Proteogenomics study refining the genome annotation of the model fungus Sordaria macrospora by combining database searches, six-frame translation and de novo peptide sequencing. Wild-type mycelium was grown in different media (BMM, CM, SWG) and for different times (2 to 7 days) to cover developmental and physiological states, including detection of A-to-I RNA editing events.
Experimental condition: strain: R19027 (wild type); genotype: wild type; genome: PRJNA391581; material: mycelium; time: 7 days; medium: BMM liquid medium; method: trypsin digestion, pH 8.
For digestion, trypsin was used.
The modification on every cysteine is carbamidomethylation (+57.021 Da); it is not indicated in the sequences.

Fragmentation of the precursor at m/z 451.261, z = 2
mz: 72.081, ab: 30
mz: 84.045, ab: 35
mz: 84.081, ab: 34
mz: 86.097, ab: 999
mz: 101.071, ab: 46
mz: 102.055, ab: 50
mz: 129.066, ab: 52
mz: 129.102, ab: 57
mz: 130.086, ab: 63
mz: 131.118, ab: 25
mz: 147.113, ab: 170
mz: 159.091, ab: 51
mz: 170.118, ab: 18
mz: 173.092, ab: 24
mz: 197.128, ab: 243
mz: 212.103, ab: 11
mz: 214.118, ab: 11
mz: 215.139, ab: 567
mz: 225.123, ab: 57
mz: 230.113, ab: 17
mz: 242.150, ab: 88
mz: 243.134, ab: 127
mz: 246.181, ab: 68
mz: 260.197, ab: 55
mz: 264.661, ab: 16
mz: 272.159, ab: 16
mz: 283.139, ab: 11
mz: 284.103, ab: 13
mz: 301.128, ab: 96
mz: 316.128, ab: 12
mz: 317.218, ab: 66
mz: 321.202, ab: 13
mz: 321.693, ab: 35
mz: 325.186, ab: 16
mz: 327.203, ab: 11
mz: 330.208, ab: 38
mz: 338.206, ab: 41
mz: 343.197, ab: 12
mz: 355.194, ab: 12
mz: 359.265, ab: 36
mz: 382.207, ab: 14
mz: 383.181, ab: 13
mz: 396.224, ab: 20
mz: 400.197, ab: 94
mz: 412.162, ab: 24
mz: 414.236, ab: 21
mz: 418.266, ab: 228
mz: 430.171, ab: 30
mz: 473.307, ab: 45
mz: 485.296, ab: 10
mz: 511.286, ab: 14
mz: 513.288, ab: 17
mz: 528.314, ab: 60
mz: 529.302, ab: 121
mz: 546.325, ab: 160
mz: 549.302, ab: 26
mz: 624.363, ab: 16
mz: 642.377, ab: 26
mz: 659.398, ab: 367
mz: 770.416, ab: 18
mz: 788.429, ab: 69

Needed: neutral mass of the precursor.
900.507 Da, obtained as 2 × (m/z − 1.00728).

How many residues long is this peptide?
7 residues long.

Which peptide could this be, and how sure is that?
LEWNVLK
Estimated probability: 99%

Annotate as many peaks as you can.
* 72.081 = immonium V
* 84.045 = immonium E-H2O
* 84.081 = immonium K-NH3
* 86.097 = immonium L/I
* 102.055 = immonium E
* 129.102 = y1-H2O
* 130.086 = y1-NH3
* 147.113 = y1
* 159.091 = immonium W
* 214.118 = internal-NV
* 215.139 = a2
* 225.123 = b2-H2O
* 243.134 = b2
* 260.197 = y2
* 301.128 = internal-WN
* 316.128 = internal-EW
* 327.203 = internal-NVL
* 359.265 = y3
* 400.197 = internal-WNV
* 412.162 = internal-EWN-H2O
* 430.171 = internal-EWN
* 473.307 = y4
* 770.416 = y6-H2O
* 788.429 = y6